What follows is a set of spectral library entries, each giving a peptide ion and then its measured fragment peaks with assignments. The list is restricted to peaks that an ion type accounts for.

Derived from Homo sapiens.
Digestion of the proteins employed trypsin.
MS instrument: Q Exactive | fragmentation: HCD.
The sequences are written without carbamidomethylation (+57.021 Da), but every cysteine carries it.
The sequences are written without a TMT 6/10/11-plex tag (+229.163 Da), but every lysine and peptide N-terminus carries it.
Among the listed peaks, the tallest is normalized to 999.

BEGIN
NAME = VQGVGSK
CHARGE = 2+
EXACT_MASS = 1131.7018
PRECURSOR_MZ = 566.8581
idx          m/z          RA           label
---------------------------------------------------
1            804.479      240          y6
2            787.452      143          y6-NH3
3            786.466      62           y6-H2O
4            757.440      36           b6
5            729.450      12           a6
6            676.420      229          y5
7            670.408      61           b5
8            619.398      84           y4
9            613.388      138          b4
10           585.392      98           a4
11           558.347      51           precursor-NH3++
12           557.851      15           precursor-H2O++
13           520.329      333          y3
14           514.318      187          b3
15           486.323      13           a3
16           463.307      95           y2
17           457.297      207          b2
18           429.304      51           a2
19           376.276      174          y1
20           329.239      342          b1
21           301.244      308          a1
22           230.170      999          tag ion
END
Match probability: 99%

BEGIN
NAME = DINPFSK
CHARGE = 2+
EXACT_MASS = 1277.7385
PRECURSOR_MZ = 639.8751
idx          m/z          RA           label
---------------------------------------------------
1            934.557      136          y6
2            903.481      49           b6
3            821.470      217          y5
4            816.445      111          b5
5            804.444      59           y5-NH3
6            788.449      79           a5
7            707.429      722          y4
8            669.377      112          b4
9            631.361      102          precursor-NH3++
10           630.870      75           precursor-H2O++
11           610.374      117          y3
12           572.324      549          b3
13           544.328      108          a3
14           463.308      307          y2
15           458.281      350          b2
16           430.286      226          a2
17           376.276      417          y1
18           345.197      999          b1
19           230.170      976          tag ion
20           228.135      16           int(IN)
21           120.081      165          imm(F)
END
Match probability: 99%

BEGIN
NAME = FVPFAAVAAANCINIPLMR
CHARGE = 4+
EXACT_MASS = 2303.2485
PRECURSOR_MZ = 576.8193
idx          m/z          RA           label
---------------------------------------------------
1            1130.587     28           y9
2            1103.648     55           b9
3            1032.607     22           b8
4            1016.539     62           y8
5            961.573      85           b7
6            862.503      550          b6
7            856.507      128          y7
8            834.507      24           a6
9            791.466      490          b5
10           763.472      90           a5
11           743.424      545          y6
12           726.394      57           y6-NH3
13           720.429      588          b4
14           692.434      96           a4
15           629.378      150          y5
16           573.361      59           b3
17           516.297      918          y4
18           499.270      182          y4-NH3
19           476.308      999          b2
20           448.312      88           a2
21           419.243      118          y3
22           417.157      25           int(AANC)
23           388.166      71           int(NCI)
24           377.239      349          b1
25           349.244      66           a1
26           346.118      102          int(ANC)
27           342.185      60           int(PLM)
28           328.161      17           int(AAAN)
29           325.188      20           int(NIP)
30           313.188      24           int(AAVA)
31           306.159      97           y2
32           289.133      150          y2-NH3
33           275.081      96           int(NC)
34           258.652      72           y4++
35           257.124      75           int(AAN)
36           245.130      24           int(PF)
37           242.150      99           int(AAV)
38           230.170      158          tag ion
39           228.134      17           int(IN)
40           214.119      34           int(AAA)
41           211.145      178          int(IP)
42           200.140      59           int(IN-CO)
43           197.129      35           int(VP)
44           186.088      63           int(AN)
45           183.149      157          int(IP-CO)
46           175.119      269          y1
47           171.113      76           int(AV)
48           169.134      17           int(VP-CO)
49           158.093      60           y1-NH3
50           143.118      63           int(AV-CO)
51           143.082      120          int(AA)
52           133.043      88           imm(C(cam))
53           120.081      96           imm(F)
END
Match probability: 99%

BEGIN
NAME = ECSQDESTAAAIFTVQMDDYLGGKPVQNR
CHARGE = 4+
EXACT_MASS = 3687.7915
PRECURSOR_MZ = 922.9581
idx          m/z          RA           label
---------------------------------------------------
1            1832.917     86           y14-NH3
2            1721.884     168          y13
3            1590.840     128          y12
4            1492.686     86           b12
5            1475.811     123          y11
6            1379.591     319          b11
7            1360.787     234          y10
8            1308.557     227          b10
9            1226.649     113          y20++
10           1197.724     217          y9
11           1191.126     142          y19++
12           1166.483     176          b8
13           1155.609     229          y18++
14           1148.469     244          b8-H2O
15           1099.067     746          y17++
16           1090.560     187          y17-NH3++
17           1090.058     86           y17-H2O++
18           1084.642     396          y8
19           1067.616     48           y8-NH3
20           1065.434     199          b7
21           1047.426     334          b7-H2O
22           1027.624     96           y7
23           1025.533     564          y16++
24           978.403      759          b6
25           975.011      419          y15++
26           925.474      408          y14++
27           916.963      357          y14-NH3++
28           916.467      162          y14-H2O++
29           861.446      360          y13++
30           849.361      999          b5
31           795.923      246          y12++
32           738.413      507          y11++
33           734.334      680          b4
34           716.326      81           b4-H2O
35           680.899      798          y10++
36           672.389      85           y10-NH3++
37           613.342      734          y5
38           606.276      213          b3
39           599.366      151          y9++
40           542.825      310          y8++
41           519.243      250          b2
42           514.311      98           y7++
43           472.309      44           int(GGK)
44           417.221      128          y3
45           359.212      197          b1
46           289.162      49           y2
47           261.160      85           int(IF)
48           249.123      96           int(FT)
49           245.077      368          int(DE)
50           244.093      82           int(QD)
51           231.113      118          int(FT-H2O)
52           230.170      706          tag ion
53           228.134      79           int(VQ)
54           217.082      50           int(ES)
55           214.119      95           int(AAA)
56           201.123      93           int(TV)
57           175.119      172          y1
58           173.092      44           int(TA)
59           158.092      52           y1-NH3
60           143.082      94           int(AA)
61           136.076      116          imm(Y)
62           120.081      262          imm(F)
END
Match probability: 99%

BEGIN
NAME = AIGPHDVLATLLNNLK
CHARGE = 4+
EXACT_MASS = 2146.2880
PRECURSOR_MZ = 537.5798
idx          m/z          RA           label
---------------------------------------------------
1            1032.609     11           b8
2            919.525      17           b7
3            820.451      35           b6
4            813.504      13           y5-NH3
5            717.446      56           y4
6            705.428      21           b5
7            700.421      73           y4-NH3
8            650.385      14           b11-H2O++
9            603.404      74           y3
10           602.848      20           b10++
11           593.844      263          b10-H2O++
12           586.379      36           y3-NH3
13           568.366      27           b4
14           552.325      96           b9++
15           516.806      210          b8++
16           489.361      118          y2
17           471.314      113          b3
18           460.264      589          b7++
19           414.291      27           b2
20           410.730      999          b6++
21           376.276      389          y1
22           359.249      11           y1-NH3
23           353.216      125          b5++
24           342.177      11           int(LNN)
25           301.207      25           b1
26           273.213      11           a1
27           268.165      14           int(IGP)
28           230.171      104          tag ion
29           229.094      18           int(NN)
30           228.134      16           int(LN)
31           200.140      13           int(LN-CO)
END
Match probability: 99%

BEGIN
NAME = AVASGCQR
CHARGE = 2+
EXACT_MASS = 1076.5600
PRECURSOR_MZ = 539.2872
idx          m/z          RA           label
---------------------------------------------------
1            777.364      345          y7
2            775.397      170          b6
3            747.402      162          a6
4            678.298      435          y6
5            661.275      118          y6-NH3
6            615.364      727          b5
7            607.263      322          y5
8            558.345      354          b4
9            471.313      398          b3
10           400.276      341          b2
11           372.280      90           a2
12           303.176      109          y2
13           301.207      610          b1
14           286.151      101          y2-NH3
15           273.212      542          a1
16           230.170      999          tag ion
17           175.119      858          y1
18           158.092      85           y1-NH3
19           133.043      172          imm(C(cam))
END
Match probability: 99%